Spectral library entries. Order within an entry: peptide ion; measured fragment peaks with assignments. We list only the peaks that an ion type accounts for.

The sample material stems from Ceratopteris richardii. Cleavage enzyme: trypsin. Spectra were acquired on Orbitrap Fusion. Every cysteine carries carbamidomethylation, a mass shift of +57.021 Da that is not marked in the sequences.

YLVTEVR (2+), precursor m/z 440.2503
403.225 4 y3
477.265 2 b4
504.275 33 y4
603.338 100 y5
Certainty: confident